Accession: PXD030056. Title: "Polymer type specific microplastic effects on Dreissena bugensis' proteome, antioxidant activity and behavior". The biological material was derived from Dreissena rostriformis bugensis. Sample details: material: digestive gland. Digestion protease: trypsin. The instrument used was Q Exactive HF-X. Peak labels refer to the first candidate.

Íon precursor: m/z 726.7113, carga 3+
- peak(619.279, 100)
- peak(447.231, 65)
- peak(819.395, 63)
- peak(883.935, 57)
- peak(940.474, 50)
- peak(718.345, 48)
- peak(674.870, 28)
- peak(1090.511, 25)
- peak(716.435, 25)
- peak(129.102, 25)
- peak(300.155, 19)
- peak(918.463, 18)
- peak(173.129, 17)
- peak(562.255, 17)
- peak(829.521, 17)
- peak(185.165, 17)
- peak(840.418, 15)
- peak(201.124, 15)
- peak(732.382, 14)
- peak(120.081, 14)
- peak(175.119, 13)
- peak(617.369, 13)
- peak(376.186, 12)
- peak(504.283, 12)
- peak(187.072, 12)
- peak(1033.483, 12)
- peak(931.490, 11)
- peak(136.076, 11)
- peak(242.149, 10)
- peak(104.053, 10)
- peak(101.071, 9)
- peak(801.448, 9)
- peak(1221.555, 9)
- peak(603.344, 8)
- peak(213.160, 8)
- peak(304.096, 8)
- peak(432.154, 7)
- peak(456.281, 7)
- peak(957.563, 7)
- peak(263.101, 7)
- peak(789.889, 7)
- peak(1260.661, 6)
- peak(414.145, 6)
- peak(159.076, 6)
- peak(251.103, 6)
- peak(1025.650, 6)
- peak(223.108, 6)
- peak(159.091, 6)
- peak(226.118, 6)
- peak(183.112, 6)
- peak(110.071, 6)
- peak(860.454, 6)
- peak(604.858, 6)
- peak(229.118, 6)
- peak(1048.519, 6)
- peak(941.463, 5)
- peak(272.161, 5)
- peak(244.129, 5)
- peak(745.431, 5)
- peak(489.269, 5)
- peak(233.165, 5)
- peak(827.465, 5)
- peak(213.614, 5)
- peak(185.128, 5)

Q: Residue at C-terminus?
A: Residue: arginine (R).

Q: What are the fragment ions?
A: [(175.119, "y1+ +R"), (447.231, "y5+"), (562.255, "y6+ +D"), (619.279, "y7+ +G"), (718.345, "y8+ +V"), (819.395, "y9+ +T"), (918.463, "y10+ +V"), (1033.483, "y11+ +D"), (1090.511, "y12+ +G"), (1221.555, "y13+ +M"), (213.160, "b2+ +IV"), (456.281, "b4+ +KD"), (603.344, "b5+ +F"), (716.435, "b6+ +L"), (829.521, "b7+ +I"), (957.563, "b8+ +Q"), (1260.661, "b11+ +MGD"), (185.165, "a2+"), (159.076, "GT internal"), (173.129, "VT-CO internal"), (183.112, "VT-H2O internal"), (201.124, "VT internal"), (242.149, "IQ internal"), (244.129, "KD internal"), (263.101, "DF internal"), (304.096, "MGD internal"), (376.186, "DFL internal"), (432.154, "QMGD internal"), (489.269, "DFLI internal"), (504.283, "KDFL internal"), (101.071, "imm(Q)"), (104.053, "imm(M)"), (120.081, "imm(F)")]

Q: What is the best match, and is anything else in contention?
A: IVKDFLIQMGDVTVGDGTGGR, probability 99%

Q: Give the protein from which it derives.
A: Peptidyl-prolyl cis-trans isomerase (DPMN_112725, A0A9D4KH20, Dreissena polymorpha), residues 87 to 107.